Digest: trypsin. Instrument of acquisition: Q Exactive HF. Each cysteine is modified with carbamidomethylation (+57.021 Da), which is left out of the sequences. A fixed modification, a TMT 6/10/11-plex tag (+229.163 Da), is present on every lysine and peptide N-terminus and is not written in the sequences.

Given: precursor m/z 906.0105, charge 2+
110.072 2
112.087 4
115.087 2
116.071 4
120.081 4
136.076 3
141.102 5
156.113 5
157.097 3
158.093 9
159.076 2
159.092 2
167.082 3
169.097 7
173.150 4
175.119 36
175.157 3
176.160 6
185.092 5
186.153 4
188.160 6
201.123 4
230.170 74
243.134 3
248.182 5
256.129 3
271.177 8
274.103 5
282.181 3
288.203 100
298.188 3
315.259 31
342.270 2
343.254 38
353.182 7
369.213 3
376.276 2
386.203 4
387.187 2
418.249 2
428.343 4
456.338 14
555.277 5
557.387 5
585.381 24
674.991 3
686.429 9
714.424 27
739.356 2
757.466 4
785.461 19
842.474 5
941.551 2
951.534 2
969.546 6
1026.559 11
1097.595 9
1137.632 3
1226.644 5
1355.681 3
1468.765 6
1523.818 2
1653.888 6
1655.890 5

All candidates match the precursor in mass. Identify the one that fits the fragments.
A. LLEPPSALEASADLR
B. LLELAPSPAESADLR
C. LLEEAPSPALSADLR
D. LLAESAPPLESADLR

Choice C, LLEEAPSPALSADLR. b and y ions matched to peaks: 9 for A, 9 for B, 16 for C and 7 for D.

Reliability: 99%
Ions assigned: 112.09 -> immonium R-NH3; 141.10 -> AP-CO internal; 157.10 -> PS-CO internal; 158.09 -> y1-NH3; 159.08 -> SA internal; 167.08 -> PS-H2O internal; 169.10 -> AP internal; 175.12 -> y1; 185.09 -> PS internal; 201.12 -> LS internal; 230.17 -> cleaved tag; 243.13 -> LE internal; 256.13 -> APS internal; 271.18 -> y2-NH3; 274.10 -> SAD internal; 282.18 -> PAL internal; 288.20 -> y2; 315.26 -> a1; 343.25 -> b1; 353.18 -> APSP internal; 369.21 -> SPAL internal; 386.20 -> y3-NH3; 387.19 -> LSAD internal; 428.34 -> a2; 456.34 -> b2; 555.28 -> PALSAD internal; 557.39 -> a3; 585.38 -> b3; 686.43 -> a4; 714.42 -> b4; 757.47 -> a5; 785.46 -> b5; 842.47 -> y8; 941.55 -> a7; 951.53 -> b7-H2O; 969.55 -> b7; 1026.56 -> y10; 1097.60 -> y11; 1137.63 -> b9; 1226.64 -> y12; 1355.68 -> y13; 1468.77 -> y14; 1523.82 -> b13